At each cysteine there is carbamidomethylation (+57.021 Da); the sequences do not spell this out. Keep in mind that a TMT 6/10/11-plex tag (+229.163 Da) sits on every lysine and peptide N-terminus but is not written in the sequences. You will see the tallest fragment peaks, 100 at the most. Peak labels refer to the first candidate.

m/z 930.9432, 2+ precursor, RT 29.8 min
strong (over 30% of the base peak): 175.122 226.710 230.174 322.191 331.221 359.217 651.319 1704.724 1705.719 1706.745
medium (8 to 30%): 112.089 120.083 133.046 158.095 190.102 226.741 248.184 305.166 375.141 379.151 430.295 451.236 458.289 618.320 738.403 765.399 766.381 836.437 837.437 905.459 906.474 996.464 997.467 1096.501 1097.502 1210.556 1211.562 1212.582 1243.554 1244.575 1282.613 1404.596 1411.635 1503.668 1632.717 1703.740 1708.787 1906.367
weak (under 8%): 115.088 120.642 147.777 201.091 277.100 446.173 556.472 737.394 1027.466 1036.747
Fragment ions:
mz,ion
112.089,Imm-R-NH3
120.083,Imm-F
133.046,Imm-C(cam)
158.095,y1-NH3
175.122,y1
201.091,internal-AE
230.174,whole tag
305.166,y2-NH3
322.191,y2
331.221,a1
359.217,b1
375.141,internal-CVD
379.151,internal-CFA
430.295,a2
446.173,internal-ACVD
451.236,y3
458.289,b2
618.320,b3
651.319,y5
737.394,a4
765.399,b4
836.437,b5
837.437,b5 iso1
996.464,b6
1096.501,y9
1210.556,b8
1243.554,y10
1244.575,y10 iso1
Candidate: EVCFACVDAEEFR (99%)
Modifications: only the fixed ones
Precursor mass error: +17.9 ppm
Bonds covered: 10 of 12
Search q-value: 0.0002
Order not fixed by the main ion series: V7-D8, A9-E10

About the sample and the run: Species: Arabidopsis thaliana. Conditions of this sample: material: whole seedlings. Proteolytic enzyme: trypsin. Instrument: Q Exactive; fragmentation: HCD.